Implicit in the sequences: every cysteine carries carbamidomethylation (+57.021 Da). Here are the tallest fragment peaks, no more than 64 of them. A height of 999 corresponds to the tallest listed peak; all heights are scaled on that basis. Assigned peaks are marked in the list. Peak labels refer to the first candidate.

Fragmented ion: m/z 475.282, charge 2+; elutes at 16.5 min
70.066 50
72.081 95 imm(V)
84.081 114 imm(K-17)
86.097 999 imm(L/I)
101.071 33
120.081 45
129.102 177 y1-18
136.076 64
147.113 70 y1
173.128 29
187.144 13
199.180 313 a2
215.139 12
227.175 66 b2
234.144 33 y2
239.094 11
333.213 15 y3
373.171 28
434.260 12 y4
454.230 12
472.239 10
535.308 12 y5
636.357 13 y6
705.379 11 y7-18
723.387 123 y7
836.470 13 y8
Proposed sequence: IISTTTVSK
How sure: firm
Other contenders: n/a
Modified residues: none | Formula: C41H76N10O15 | Calculated monoisotopic mass: 948.5492 Da | Intensity explained: 87% | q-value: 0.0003 | From protein: KRT4 protein (KRT4, A4IFP2) | Position in protein: 537-545 | Organism: Bos taurus

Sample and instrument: Species of origin: Bos taurus. Sample conditions: material: rumen fluid; extract: SDS lysate, in-gel tryptic digest. The proteins had been digested by trypsin. Acquisition instrument: Q Exactive HF.